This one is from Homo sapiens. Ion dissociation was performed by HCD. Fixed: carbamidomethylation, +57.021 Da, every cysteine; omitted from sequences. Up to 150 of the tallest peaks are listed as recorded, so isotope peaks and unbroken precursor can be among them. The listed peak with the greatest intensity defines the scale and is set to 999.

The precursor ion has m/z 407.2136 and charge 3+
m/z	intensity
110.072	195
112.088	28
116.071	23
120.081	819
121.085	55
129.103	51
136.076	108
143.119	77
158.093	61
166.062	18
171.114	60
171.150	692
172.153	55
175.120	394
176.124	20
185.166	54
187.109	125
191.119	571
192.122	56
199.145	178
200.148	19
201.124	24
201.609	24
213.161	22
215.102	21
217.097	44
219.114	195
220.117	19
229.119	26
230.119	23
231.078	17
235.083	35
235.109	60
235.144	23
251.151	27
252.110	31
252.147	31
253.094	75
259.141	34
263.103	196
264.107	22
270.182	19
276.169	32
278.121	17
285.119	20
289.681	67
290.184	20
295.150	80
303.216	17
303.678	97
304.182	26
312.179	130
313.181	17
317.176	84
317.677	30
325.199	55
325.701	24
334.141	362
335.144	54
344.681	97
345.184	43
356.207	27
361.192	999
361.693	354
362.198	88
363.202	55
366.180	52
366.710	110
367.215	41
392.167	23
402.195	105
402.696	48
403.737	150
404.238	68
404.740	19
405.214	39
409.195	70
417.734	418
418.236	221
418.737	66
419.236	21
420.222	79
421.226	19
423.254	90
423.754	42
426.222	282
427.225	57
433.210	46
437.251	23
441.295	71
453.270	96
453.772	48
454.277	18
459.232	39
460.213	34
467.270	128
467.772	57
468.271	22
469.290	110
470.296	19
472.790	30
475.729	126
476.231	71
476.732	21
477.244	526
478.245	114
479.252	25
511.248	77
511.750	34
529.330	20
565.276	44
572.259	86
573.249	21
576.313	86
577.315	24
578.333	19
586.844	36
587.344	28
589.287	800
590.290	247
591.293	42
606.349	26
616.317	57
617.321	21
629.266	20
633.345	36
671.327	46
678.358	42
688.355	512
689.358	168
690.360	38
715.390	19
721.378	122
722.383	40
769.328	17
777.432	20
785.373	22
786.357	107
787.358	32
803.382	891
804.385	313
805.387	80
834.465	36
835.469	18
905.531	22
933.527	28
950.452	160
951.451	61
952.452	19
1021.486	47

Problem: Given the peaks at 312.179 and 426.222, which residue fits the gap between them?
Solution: With a residue mass of 114.043, asparagine (N) matches the gap of 114.043.

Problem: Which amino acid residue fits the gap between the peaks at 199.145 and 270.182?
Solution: Difference 71.037, in line with alanine (A) (residue mass 71.037).

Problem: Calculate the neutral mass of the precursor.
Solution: 1218.619 Da; that is (m/z − 1.00728) times 3.

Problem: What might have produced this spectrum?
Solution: {"VVAFDVYNHR": "almost certain"}

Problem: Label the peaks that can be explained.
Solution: 110.07 (immonium H); 112.09 (immonium R-NH3); 120.08 (immonium F); 121.09 (immonium F 13C); 136.08 (immonium Y); 143.12 (internal-VA-CO); 158.09 (y1-NH3+); 171.11 (internal-VA); 171.15 (a2+); 172.15 (a2+ 13C); 175.12 (y1+); 176.12 (y1+ 13C); 187.11 (internal-DV-CO); 191.12 (internal-AF-CO); 192.12 (internal-AF-CO 13C); 199.15 (b2+); 200.15 (b2+ 13C); 215.10 (internal-DV); 219.11 (internal-AF); 220.12 (internal-AF 13C); 235.11 (internal-FD-CO); 252.11 (internal-NH); 263.10 (internal-FD); 264.11 (internal-FD 13C); 270.18 (b3+); 295.15 (y4++); 312.18 (y2+); 313.18 (y2+ 13C); 334.14 (internal-AFD); 335.14 (internal-AFD 13C); 344.68 (y5++); 345.18 (y5++ 13C); 402.20 (y6++); 402.70 (y6++ 13C); 409.20 (y3-NH3+); 426.22 (y3+); 427.23 (y3+ 13C); 433.21 (internal-VAFD); 475.73 (y7++); 476.23 (y7++ 13C); 476.73 (y7++ 13C2); 511.25 (y8++); 511.75 (y8++ 13C); 572.26 (y4-NH3+); 589.29 (y4+); 590.29 (y4+ 13C); 591.29 (y4+ 13C2); 671.33 (y5-NH3+); 688.36 (y5+); 689.36 (y5+ 13C); 690.36 (y5+ 13C2); 785.37 (y6-H2O+); 786.36 (y6-NH3+); 787.36 (y6-NH3+ 13C); 803.38 (y6+); 804.39 (y6+ 13C); 805.39 (y6+ 13C2); 950.45 (y7+); 951.45 (y7+ 13C); 952.45 (y7+ 13C2); 1021.49 (y8+)

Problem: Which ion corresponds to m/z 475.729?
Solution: m/z 475.729 is labelled y7++, which refers to the last 7 residues (FDVYNHR), charge 2+.

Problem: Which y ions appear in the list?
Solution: y1, y2, y3, y4, y5, y6, y7 and y8.

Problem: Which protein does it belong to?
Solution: Kelch-like protein 34 (KLHL34, Q8N239), residues 336 to 345.